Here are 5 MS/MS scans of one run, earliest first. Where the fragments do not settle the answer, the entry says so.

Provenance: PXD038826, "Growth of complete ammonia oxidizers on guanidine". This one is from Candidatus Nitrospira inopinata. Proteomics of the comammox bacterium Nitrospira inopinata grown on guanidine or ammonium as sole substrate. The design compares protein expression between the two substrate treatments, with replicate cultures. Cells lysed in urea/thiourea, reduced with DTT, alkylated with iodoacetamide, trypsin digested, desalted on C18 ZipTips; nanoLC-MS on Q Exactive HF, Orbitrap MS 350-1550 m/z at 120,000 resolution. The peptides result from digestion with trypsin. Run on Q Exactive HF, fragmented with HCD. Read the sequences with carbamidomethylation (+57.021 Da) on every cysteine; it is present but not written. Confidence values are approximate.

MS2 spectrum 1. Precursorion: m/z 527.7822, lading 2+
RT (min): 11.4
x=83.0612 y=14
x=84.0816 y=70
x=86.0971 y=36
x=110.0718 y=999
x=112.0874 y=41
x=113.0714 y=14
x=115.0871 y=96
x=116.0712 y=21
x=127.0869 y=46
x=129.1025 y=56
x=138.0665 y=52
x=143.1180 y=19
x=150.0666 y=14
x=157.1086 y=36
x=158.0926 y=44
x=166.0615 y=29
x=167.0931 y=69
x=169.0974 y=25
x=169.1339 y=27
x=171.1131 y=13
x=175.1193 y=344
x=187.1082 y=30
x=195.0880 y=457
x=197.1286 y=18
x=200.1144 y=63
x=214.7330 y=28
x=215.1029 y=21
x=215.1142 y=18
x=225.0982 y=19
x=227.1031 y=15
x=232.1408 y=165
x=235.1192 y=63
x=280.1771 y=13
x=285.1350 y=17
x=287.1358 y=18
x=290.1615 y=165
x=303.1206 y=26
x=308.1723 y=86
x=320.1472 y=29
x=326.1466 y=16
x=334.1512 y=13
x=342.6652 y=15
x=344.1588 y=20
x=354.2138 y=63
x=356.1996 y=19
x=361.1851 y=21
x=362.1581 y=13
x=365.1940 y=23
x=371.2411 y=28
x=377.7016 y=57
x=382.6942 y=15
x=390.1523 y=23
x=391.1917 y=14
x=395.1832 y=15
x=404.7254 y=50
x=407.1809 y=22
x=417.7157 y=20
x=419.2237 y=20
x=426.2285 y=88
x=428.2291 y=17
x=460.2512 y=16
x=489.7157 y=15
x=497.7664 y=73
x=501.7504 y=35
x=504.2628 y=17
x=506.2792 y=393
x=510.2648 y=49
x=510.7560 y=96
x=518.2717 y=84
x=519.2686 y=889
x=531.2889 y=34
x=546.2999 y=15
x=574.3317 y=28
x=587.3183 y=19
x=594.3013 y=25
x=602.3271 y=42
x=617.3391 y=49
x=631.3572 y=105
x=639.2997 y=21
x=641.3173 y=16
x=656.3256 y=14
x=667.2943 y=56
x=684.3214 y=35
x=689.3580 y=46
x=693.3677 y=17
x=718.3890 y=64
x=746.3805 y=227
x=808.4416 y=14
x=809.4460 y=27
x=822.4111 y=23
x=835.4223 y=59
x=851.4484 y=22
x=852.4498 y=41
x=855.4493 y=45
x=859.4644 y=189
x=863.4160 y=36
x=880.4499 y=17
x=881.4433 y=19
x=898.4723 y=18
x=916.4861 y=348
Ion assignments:
  175.1193 y1 +R
  232.1408 y2 +G
  361.1851 y3 +E
  460.2512 y4 +V
  531.2889 y5 +A
  602.3271 y6 +A
  689.3580 y7 +S
  746.3805 y8 +G
  859.4644 y9 +L
  916.4861 y10 +G
  195.0880 b2 +HG
  308.1723 b3 +L
  365.1940 b4 +G
  594.3013 b7 +SAA
  693.3677 b8 +V
  822.4111 b9 +E
  157.1086 y1-H2O
  158.0926 y1-NH3
  215.1142 y2-NH3
  344.1588 y3-NH3
  898.4723 y10-H2O
  290.1615 b3-H2O
  167.0931 a2
  280.1771 a3
  518.2717 precursor-H2O²⁺
  143.1180 internal GL-CO
  171.1131 internal GL
  287.1358 internal GSAA
  86.0971 Imm-L/I
  110.0718 Imm-H
  112.0874 Imm-R-NH3
Possible sequences:
- HGLGSAAVEGR with an M+1 precursor (fairly high, 90%)
Residues whose order the peaks leave open: none

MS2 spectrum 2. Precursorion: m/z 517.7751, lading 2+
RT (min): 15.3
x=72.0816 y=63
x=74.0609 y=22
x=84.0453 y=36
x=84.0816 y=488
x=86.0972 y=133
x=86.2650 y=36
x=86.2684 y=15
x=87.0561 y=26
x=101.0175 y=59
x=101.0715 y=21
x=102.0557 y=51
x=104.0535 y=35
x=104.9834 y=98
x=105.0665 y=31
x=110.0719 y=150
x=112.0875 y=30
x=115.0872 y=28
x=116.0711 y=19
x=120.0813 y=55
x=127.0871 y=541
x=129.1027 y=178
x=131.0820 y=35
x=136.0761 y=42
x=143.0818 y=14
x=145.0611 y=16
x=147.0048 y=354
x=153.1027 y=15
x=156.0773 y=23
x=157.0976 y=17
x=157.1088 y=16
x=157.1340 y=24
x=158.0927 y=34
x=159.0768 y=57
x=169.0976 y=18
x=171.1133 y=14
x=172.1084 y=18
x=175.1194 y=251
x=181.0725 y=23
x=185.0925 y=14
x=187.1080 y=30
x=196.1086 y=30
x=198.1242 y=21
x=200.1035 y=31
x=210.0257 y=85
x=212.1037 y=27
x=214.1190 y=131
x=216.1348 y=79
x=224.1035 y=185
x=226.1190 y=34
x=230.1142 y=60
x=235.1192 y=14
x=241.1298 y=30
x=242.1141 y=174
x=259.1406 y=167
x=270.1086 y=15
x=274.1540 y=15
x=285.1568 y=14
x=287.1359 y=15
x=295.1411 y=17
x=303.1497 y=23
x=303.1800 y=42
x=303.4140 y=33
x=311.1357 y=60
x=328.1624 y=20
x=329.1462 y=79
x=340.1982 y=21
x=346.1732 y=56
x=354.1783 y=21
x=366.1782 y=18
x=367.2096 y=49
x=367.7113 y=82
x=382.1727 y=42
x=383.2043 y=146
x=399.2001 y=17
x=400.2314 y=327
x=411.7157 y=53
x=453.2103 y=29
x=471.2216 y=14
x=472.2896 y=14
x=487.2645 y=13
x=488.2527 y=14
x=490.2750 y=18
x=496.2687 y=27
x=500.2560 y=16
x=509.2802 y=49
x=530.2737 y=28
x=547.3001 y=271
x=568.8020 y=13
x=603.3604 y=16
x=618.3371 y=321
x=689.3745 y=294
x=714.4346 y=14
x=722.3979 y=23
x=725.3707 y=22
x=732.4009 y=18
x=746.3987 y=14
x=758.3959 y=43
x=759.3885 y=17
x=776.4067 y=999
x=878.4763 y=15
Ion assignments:
  175.1194 y1 +R
  303.1800 y2 +Q
  400.2314 y3 +P
  547.3001 y4 +F
  274.1540 y4²⁺
  618.3371 y5 +A
  689.3745 y6 +A
  776.4067 y7 +S
  259.1406 b2 +SK(+43.01)
  346.1732 b3 +S
  488.2527 b5 +AA
  157.1088 y1-H2O
  158.0927 y1-NH3
  383.2043 y3-NH3
  530.2737 y4-NH3
  758.3959 y7-H2O
  241.1298 b2-H2O
  242.1141 b2-NH3
  328.1624 b3-H2O
  329.1462 b3-NH3
  399.2001 b4-H2O
  200.1035 b4-H2O²⁺
  471.2216 b5-NH3
  115.0872 internal AA-CO
  131.0820 internal SA-CO
  143.0818 internal AA
  159.0768 internal SA
  198.1242 internal PQ-CO
  212.1037 internal SAA-H2O
  226.1190 internal PQ
  230.1142 internal SAA
  84.0453 Imm-Q-NH3
  101.0715 Imm-Q
  112.0875 Imm-R-NH3
  120.0813 Imm-F
Possible sequences:
- SK(+43.01)SAAFPQR (medium, 65%)
- (+43.01)-SKSAAFPQR (very low, 20%)

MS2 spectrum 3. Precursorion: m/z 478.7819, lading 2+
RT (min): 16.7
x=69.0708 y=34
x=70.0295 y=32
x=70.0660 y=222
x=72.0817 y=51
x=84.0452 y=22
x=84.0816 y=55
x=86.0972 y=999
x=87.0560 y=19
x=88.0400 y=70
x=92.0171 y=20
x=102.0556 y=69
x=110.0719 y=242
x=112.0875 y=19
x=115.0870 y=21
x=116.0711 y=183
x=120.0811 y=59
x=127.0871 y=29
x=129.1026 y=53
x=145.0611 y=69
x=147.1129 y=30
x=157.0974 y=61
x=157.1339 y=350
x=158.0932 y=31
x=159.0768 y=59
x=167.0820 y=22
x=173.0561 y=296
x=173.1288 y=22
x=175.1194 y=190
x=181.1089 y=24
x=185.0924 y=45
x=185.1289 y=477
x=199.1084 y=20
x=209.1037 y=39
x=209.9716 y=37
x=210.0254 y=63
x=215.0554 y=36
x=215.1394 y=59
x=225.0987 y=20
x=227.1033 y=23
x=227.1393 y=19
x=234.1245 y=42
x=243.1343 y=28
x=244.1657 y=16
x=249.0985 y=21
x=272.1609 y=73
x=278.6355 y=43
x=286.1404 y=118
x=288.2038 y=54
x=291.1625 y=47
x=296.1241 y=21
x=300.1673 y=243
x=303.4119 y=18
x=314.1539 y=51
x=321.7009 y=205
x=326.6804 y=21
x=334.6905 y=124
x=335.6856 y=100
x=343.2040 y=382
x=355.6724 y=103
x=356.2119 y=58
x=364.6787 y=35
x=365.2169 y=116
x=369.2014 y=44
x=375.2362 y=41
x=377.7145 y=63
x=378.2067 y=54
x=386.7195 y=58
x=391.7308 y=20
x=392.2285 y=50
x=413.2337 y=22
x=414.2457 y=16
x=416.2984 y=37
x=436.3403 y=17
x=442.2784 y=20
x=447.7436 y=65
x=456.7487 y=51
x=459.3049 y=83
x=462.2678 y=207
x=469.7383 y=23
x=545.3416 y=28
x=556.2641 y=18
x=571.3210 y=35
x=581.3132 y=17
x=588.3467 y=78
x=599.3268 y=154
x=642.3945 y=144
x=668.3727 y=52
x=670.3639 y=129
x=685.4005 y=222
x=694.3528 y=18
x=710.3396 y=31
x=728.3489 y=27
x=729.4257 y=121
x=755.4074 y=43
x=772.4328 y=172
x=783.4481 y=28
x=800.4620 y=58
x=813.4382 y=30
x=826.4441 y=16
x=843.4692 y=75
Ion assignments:
  175.1194 y1 +R
  288.2038 y2 +I
  459.3049 y3 +K(+43.01)
  588.3467 y4 +E
  685.4005 y5 +P
  343.2040 y5²⁺
  772.4328 y6 +S
  386.7195 y6²⁺
  843.4692 y7 +A
  185.1289 b2 +IA
  272.1609 b3 +S
  158.0932 y1-NH3
  442.2784 y3-NH3
  571.3210 y4-NH3
  668.3727 y5-NH3
  334.6905 y5-NH3²⁺
  755.4074 y6-NH3
  377.7145 y6-H2O²⁺
  378.2067 y6-NH3²⁺
  826.4441 y7-NH3
  413.2337 y7-H2O²⁺
  157.1339 a2
  244.1657 a3
  157.0974 internal SP-CO
  159.0768 internal AS
  167.0820 internal SP-H2O
  185.0924 internal SP
  199.1084 internal PE-CO
  227.1033 internal PE
  70.0660 Imm-P
  84.0452 Imm-E-H2O
  86.0972 Imm-L/I
  102.0556 Imm-E
  112.0875 Imm-R-NH3
Possible sequences:
- IASPEK(+43.01)IR (fairly high, 90%)
Residues whose order the peaks leave open: none

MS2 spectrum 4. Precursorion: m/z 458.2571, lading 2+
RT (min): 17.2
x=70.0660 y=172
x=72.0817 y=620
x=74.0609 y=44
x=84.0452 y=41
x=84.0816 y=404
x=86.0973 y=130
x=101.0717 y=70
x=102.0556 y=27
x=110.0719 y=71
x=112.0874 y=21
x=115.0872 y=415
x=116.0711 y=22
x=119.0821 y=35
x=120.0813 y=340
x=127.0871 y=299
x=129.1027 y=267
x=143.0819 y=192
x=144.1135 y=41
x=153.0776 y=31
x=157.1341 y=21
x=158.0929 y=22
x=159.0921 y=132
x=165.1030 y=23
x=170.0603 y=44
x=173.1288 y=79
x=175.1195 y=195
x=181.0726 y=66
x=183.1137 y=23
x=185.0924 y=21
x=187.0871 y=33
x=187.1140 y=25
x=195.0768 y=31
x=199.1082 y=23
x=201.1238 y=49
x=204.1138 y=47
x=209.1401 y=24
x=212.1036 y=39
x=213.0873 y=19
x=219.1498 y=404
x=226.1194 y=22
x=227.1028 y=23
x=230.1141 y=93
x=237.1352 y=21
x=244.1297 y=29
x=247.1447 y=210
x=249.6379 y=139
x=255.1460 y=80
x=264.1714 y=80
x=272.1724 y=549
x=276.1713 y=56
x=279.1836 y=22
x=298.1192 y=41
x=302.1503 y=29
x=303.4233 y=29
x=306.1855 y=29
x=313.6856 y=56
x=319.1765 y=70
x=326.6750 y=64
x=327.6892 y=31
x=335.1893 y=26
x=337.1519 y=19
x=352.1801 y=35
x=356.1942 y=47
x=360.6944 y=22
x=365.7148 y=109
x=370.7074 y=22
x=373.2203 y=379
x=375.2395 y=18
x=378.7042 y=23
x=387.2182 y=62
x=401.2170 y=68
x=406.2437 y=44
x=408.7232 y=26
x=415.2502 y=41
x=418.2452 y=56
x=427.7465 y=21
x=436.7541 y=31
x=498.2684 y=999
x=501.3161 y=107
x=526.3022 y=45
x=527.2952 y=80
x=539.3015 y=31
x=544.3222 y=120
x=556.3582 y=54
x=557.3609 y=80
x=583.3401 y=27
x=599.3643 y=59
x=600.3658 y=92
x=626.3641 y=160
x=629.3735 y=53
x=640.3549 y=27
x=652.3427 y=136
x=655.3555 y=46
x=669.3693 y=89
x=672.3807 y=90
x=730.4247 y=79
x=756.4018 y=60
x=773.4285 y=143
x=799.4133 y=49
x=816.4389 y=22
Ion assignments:
  175.1195 y1 +R
  272.1724 y2 +P
  401.2170 y3 +E
  498.2684 y4 +P
  249.6379 y4²⁺
  669.3693 y5 +K(+43.01)
  335.1893 y5²⁺
  816.4389 y6 +F
  408.7232 y6²⁺
  247.1447 b2 +VF
  418.2452 b3 +K(+43.01)
  158.0929 y1-NH3
  255.1460 y2-NH3
  652.3427 y5-NH3
  326.6750 y5-NH3²⁺
  799.4133 y6-NH3
  219.1498 a2
  199.1082 internal PE-CO
  227.1028 internal PE
  319.1765 internal FK(+43.01)
  70.0660 Imm-P
  72.0817 Imm-V
  84.0452 Imm-E-H2O
  102.0556 Imm-E
  112.0874 Imm-R-NH3
  120.0813 Imm-F
Possible sequences:
- VFK(+43.01)PEPR (fairly high, 85%)
Residues whose order the peaks leave open: none

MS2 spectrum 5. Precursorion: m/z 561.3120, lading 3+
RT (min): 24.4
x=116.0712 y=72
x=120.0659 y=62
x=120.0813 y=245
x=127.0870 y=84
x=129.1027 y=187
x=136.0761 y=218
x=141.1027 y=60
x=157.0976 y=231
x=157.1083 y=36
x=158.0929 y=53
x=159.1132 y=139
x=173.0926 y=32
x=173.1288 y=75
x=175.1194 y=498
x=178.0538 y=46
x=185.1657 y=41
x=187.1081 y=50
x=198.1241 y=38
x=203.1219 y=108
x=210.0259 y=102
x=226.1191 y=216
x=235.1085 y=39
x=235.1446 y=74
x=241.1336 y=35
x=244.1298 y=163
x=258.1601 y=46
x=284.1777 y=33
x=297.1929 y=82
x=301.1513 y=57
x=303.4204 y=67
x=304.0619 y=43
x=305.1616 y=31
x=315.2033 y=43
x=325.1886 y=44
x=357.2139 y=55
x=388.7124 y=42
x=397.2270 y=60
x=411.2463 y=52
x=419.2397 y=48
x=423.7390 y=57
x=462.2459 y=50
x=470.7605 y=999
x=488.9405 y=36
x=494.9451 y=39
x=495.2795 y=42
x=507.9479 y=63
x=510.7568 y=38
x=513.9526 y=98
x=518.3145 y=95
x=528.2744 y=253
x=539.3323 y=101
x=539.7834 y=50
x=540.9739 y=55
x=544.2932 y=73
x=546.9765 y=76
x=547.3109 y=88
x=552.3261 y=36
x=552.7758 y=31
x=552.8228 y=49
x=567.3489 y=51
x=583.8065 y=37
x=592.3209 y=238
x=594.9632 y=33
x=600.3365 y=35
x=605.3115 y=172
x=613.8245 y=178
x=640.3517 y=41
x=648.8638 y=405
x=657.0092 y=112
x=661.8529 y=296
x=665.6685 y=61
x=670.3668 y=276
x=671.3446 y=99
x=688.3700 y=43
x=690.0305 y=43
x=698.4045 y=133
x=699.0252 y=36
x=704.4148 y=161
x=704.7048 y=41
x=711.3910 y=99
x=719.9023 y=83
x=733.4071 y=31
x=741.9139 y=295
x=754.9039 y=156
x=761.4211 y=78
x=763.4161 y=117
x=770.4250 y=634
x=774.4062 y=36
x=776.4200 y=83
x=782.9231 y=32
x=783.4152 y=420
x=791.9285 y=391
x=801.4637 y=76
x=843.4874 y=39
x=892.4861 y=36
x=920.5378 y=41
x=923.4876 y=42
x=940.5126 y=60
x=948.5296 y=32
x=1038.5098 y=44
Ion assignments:
  175.1194 y1 +R
  411.2463 y3 +HV
  567.3489 y4 +R
  284.1777 y4²⁺
  397.2270 y6²⁺ +PE
  940.5126 y7 +F
  470.7605 y7²⁺
  528.2744 y8²⁺ +D
  613.8245 y9²⁺ +K(+43.01)
  670.3668 y10²⁺ +L
  719.9023 y11²⁺ +V
  763.4161 y12²⁺ +S
  791.9285 y13²⁺ +G
  157.0976 b2 +VG
  244.1298 b3 +S
  157.1083 y1-H2O
  158.0929 y1-NH3
  776.4200 y6-NH3
  388.7124 y6-NH3²⁺
  923.4876 y7-NH3
  462.2459 y7-NH3²⁺
  1038.5098 y8-NH3
  605.3115 y9-NH3²⁺
  661.8529 y10-NH3²⁺
  711.3910 y11-NH3²⁺
  754.9039 y12-NH3²⁺
  782.9231 y13-H2O²⁺
  783.4152 y13-NH3²⁺
  226.1191 b3-H2O
  325.1886 b4-H2O
  129.1027 a2
  159.1132 internal SV-CO
  187.1081 internal SV
  357.2139 internal GSVL
  120.0813 Imm-F
Possible sequences:
- VGSVLK(+43.01)DFPERHVR (fairly high, 90%)
Residues whose order the peaks leave open: P9-E10, H12-V13